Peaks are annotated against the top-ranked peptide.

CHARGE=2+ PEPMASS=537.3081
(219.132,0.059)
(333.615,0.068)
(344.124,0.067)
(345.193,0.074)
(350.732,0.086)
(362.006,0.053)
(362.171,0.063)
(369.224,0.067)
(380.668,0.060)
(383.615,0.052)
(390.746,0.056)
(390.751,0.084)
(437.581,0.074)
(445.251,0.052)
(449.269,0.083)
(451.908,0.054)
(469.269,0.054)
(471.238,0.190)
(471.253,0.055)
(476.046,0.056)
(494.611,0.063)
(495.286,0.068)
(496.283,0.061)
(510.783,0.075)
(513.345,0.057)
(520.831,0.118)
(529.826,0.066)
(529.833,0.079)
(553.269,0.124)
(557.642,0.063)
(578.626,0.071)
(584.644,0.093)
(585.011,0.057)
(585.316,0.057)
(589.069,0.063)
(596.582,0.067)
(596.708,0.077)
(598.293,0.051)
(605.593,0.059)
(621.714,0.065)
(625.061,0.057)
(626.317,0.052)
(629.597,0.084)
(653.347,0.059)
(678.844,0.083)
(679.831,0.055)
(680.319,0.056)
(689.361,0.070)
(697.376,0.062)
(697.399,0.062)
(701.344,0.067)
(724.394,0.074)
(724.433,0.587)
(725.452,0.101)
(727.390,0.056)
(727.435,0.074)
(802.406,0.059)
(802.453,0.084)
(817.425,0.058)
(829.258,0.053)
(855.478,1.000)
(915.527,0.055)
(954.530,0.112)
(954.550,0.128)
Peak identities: {"y2": 219.132, "y6": 689.361, "y6²⁺": 345.193, "y7": 802.453, "y8": 915.527, "b5": 513.345, "b7": 724.433, "b8": 855.478, "b9": 954.550, "y8-H2O²⁺": 449.269, "b9-NH3²⁺": 469.269, "internal KPNM": 471.238}
Likeliest peptide: GTLLKPNMVT (very high, 99%)
Modified residues: none
Elemental formula: C47H84N12O14S
Theoretical neutral mass: 1072.5951 Da
Mass error: +6.1 ppm
Intensity explained: 41%
Measured neutral mass: 1072.602 Da
Residues the ladder does not order: G1-T2, P6-N7

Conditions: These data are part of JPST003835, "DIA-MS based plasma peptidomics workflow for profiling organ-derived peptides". The sample material stems from Mus musculus. Experimental condition: material: liver; extract: endogenous peptide extract. No digest: the peptides were measured without adding a protease. The measurements were made on timsTOF HT.